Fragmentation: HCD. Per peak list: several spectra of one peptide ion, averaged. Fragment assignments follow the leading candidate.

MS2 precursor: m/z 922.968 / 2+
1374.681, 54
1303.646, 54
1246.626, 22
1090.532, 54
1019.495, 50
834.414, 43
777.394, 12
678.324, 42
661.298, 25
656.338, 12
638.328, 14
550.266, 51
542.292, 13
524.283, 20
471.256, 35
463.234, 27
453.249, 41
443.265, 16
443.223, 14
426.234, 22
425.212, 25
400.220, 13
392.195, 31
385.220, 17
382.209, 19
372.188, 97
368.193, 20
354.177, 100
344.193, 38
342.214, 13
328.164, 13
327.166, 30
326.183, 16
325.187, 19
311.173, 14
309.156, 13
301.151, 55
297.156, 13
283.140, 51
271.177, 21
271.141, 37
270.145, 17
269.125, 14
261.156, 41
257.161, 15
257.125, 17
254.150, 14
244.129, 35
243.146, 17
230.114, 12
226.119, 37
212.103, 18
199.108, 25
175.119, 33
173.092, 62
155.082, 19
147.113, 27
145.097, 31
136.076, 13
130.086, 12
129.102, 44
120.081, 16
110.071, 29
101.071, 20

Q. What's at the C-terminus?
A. It is lysine (K).

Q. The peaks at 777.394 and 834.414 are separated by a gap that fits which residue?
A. Between the peaks lies a gap of 57.020, matching glycine (G), for which the residue mass is 57.021.

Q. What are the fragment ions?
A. 147.113 y1 +K | 261.156 y2 +N | 392.195 y3 +M | 463.234 y4 +A | 550.266 y5 +S | 678.324 y6 +Q | 777.394 y7 +V | 834.414 y8 +G | 1019.495 y10 +GQ | 1090.532 y11 +A | 1246.626 y13 +GV | 1303.646 y14 +G | 1374.681 y15 +A | 173.092 b2 +TA | 244.129 b3 +A | 301.151 b4 +G | 372.188 b5 +A | 471.256 b6 +V | 542.292 b7 +A | 656.338 b9 +GG | 129.102 y1-H2O | 130.086 y1-NH3 | 243.146 y2-H2O | 661.298 y6-NH3 | 155.082 b2-H2O | 226.119 b3-H2O | 283.140 b4-H2O | 354.177 b5-H2O | 453.249 b6-H2O | 524.283 b7-H2O | 638.328 b9-H2O | 145.097 a2 | 344.193 a5 | 443.265 a6 | 257.125 int. AGQ | 271.141 int. AAGA | 101.071 imm Q

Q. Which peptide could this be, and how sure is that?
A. TAAGAVAGGVAGQGVQSAMNK
Reliability: high

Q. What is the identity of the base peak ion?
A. m/z 354.177: b5-H2O, the first 5 residues (TAAGA), charge 1+ after loss of water.

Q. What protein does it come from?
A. Outer membrane lipoprotein SlyB (slyB, P0A905), residues 88 to 108.